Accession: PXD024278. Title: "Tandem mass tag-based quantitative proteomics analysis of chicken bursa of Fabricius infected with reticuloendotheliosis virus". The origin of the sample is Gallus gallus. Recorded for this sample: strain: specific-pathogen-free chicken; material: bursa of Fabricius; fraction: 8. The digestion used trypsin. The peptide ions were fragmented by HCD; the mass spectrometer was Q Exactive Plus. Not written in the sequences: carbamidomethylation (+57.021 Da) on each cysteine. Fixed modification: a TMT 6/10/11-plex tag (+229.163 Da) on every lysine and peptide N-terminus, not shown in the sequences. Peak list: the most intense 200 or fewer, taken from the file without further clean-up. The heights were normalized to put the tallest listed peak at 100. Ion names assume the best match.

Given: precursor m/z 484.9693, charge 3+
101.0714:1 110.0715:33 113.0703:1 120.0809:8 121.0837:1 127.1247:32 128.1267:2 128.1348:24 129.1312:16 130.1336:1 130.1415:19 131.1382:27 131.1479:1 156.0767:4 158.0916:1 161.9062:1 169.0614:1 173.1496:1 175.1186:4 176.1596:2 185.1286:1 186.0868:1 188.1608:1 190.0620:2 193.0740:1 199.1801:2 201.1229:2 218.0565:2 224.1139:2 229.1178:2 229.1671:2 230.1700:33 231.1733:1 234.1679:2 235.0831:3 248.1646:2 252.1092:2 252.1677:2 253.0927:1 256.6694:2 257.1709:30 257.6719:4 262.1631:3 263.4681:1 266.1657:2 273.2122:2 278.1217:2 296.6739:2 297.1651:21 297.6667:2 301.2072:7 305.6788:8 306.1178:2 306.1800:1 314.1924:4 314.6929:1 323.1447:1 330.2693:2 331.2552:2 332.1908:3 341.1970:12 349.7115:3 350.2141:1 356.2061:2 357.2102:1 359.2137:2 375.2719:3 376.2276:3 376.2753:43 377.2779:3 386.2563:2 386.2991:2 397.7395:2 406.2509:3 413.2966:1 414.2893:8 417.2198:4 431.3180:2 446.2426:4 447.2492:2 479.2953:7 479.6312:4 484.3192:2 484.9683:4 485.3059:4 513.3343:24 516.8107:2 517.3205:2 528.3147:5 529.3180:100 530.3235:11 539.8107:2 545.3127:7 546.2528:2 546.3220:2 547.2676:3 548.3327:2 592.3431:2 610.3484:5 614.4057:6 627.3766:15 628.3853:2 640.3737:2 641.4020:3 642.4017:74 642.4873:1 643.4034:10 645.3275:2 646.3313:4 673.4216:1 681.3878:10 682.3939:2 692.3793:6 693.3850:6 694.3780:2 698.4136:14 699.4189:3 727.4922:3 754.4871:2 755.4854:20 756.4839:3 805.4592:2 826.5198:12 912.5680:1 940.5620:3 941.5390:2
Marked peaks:
* 110.0715 = imm. H
* 127.1247 = tag reporter
* 128.1267 = tag reporter
* 128.1348 = tag reporter
* 129.1312 = tag reporter
* 130.1336 = tag reporter
* 130.1415 = tag reporter
* 131.1382 = tag reporter
* 131.1479 = tag reporter
* 158.0916 = int. AN-CO
* 185.1286 = int. IA
* 186.0868 = int. AN
* 201.1229 = int. ID-CO
* 224.1139 = int. NH-CO
* 229.1178 = int. ID
* 230.1700 = cleaved tag
* 231.1733 = cleaved tag 13C
* 252.1092 = int. NH
* 257.1709 = y2^2
* 257.6719 = y2^2 13C
* 273.2122 = a1
* 301.2072 = b1
* 305.6788 = y3-NH3^2
* 306.1800 = y3-NH3^2 13C
* 314.1924 = y3^2
* 314.6929 = y3^2 13C
* 323.1447 = int. ANH
* 341.1970 = y4-NH3^2
* 349.7115 = y4^2
* 350.2141 = y4^2 13C
* 376.2753 = y1
* 377.2779 = y1 13C
* 386.2991 = a2
* 397.7395 = y5-NH3^2
* 406.2509 = y5^2
* 414.2893 = b2
* 479.2953 = parent-NH3^3
* 479.6312 = parent-NH3^3 13C
* 484.9683 = parent^3
* 485.3059 = parent^3 13C
* 513.3343 = y2
* 529.3180 = b3
* 530.3235 = b3 13C
* 610.3484 = y3-NH3
* 614.4057 = a4
* 627.3766 = y3
* 628.3853 = y3 13C
* 642.4017 = b4
* 643.4034 = b4 13C
* 681.3878 = y4-NH3
* 682.3939 = y4-NH3 13C
* 698.4136 = y4
* 699.4189 = y4 13C
* 727.4922 = a5
* 755.4854 = b5
* 756.4839 = b5 13C
* 826.5198 = b6
* 912.5680 = a7
* 940.5620 = b7
Shortlist:
* AIDLIANHK (99%)
Mods: only the fixed ones
Elemental formula: C60[13C]8H115N15[15N]2O17
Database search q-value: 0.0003
Organism: Gallus gallus
Probably co-isolated: ESVFIVEGGQR/3 at m/z 483.93, with y1 175.1186, y4 417.2198, b2 446.2426, b3 545.3127, y6 645.3275, b4 692.3793, b5 805.4592